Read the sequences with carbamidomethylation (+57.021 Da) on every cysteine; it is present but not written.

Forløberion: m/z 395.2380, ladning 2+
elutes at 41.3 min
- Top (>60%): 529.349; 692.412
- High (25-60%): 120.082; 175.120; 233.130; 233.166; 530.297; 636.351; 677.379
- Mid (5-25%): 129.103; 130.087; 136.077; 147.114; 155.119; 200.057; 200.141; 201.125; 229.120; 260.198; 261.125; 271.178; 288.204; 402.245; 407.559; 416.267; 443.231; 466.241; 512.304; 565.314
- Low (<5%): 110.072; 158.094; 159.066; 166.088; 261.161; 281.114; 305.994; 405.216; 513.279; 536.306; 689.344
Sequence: PYLQLR
ID confidence: 98%
Mods: none
Molecular formula: C37H60N10O9
Calculated monoisotopic mass: 788.4545 Da
Mass error: +8.8 ppm
Matched intensity: 48%
Cleavages seen: 5 of 5
Measured neutral mass: 788.461 Da
Order not fixed by the main ion series: none
Ions assigned:
- 692.412: y5
- 529.349: y4
- 233.130: a2
- 175.120: y1
- 261.125: b2
- 136.077: Y immonium
- 416.267: y3
- 288.204: y2
- 271.178: y2-17
- 405.216: int(YLQ)
- 158.094: y1-17

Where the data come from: Taxonomy: Homo sapiens. Proteolysis was carried out with trypsin. Ion dissociation was performed by HCD.